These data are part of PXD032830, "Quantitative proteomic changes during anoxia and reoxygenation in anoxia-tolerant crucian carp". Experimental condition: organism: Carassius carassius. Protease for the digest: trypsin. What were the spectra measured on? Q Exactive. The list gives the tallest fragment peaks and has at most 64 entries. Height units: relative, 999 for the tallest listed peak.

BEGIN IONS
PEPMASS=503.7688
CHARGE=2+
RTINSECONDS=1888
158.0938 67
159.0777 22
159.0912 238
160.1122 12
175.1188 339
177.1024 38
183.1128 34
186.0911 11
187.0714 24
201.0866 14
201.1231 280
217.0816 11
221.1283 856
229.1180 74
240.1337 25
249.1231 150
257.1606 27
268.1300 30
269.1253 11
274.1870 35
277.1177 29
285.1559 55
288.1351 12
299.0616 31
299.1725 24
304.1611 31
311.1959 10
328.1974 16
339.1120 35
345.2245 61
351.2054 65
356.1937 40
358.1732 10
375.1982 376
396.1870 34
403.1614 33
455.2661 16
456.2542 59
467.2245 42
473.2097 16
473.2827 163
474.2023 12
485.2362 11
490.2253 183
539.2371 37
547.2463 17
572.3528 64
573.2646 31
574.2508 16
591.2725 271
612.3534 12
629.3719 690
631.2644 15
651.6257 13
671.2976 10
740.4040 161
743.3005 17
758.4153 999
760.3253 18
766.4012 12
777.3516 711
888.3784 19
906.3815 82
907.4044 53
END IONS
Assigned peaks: 175.1188 y1+ +R; 274.1870 y2+ +V; 345.2245 y3+ +A; 473.2827 y4+ +Q; 572.3528 y5+ +V; 629.3719 y6+ +G; 758.4153 y7+ +E; 249.1231 b2+ +TF; 158.0938 y1-NH3+; 257.1606 y2-NH3+; 328.1974 y3-NH3+; 456.2542 y4-NH3+; 740.4040 y7-H2O+; 221.1283 a2+; 159.0777 EG-CO internal; 187.0714 EG internal; 277.1177 FE internal; 285.1559 GVQ internal; 299.1725 VQA internal; 356.1937 GVQA internal
Candidate: TFEGVQAVR
Probability correct: 0.99
Modified residues: none
Elemental formula: C44H71N13O14
Theoretical neutral mass: 1005.5243 Da
Error: -1.3 ppm
Explained intensity: 56%
Bond coverage: 7 of 8
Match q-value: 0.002
Neutral mass: 1005.523 Da
Peptide ends: one end was not made by the enzyme
Order not shown by the fragments: T1-F2